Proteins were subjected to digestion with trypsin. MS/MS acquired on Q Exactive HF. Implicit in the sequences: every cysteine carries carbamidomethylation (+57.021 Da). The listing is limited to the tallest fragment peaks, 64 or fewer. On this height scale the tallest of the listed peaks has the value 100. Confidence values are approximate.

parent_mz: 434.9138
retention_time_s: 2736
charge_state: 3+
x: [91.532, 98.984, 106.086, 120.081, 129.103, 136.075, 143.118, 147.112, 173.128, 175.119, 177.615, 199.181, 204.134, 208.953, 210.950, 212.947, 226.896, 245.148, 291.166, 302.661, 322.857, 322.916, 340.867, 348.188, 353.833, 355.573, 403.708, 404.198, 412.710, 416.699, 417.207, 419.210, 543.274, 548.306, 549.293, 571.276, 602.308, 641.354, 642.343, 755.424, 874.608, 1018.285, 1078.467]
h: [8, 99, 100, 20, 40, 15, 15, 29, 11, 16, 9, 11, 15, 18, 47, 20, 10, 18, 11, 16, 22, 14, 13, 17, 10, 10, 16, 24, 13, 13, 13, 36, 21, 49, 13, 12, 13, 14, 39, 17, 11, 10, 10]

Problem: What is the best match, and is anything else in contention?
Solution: VKAEDVIISGSGK
Est. probability: 99%
Not ruled out: nothing close

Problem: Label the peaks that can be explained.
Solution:
y1-18: 129.103
y1: 147.112
y2: 204.134
y3: 291.166
y4: 348.188
y5-18: 417.207
b5: 543.274
y6: 548.306
b6: 642.343
b7: 755.424